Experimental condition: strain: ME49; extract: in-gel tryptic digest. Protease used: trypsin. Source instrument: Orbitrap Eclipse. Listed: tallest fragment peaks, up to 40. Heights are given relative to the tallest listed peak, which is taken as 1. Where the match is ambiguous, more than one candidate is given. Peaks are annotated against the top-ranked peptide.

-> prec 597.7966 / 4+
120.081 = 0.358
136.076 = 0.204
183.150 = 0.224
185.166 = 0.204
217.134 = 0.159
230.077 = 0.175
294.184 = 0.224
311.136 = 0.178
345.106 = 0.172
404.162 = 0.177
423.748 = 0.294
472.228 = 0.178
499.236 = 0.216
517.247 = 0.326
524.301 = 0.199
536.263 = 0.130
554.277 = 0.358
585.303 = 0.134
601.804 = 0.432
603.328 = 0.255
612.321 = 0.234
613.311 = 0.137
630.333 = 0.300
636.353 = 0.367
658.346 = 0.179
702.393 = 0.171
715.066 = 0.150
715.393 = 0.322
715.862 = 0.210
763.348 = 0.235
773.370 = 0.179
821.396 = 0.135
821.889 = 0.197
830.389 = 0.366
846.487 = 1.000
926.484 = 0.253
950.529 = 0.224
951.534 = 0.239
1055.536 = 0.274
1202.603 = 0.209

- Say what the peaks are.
  601.804 is y10(2+) | 830.389 is y14(2+) | 120.081 is F immonium | 517.247 is b5 | 630.333 is b6 | 1055.536 is y9 | 603.328 is y5 | 926.484 is y8 | 612.321 is b6-18 | 294.184 is y2 | 499.236 is b5-18 | 715.862 is y12(2+) | 1202.603 is y10 | 821.889 is y14-17(2+) | 658.346 is y11(2+) | 773.370 is y13(2+) | 404.162 is b4 | 230.077 is int ND | 345.106 is int NDD | 702.393 is y6 | 613.311 is b6-17 | 821.396 is y14-18(2+)

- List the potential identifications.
  QGSMILVNDDLFESHVHTAFK
Match probability: 99%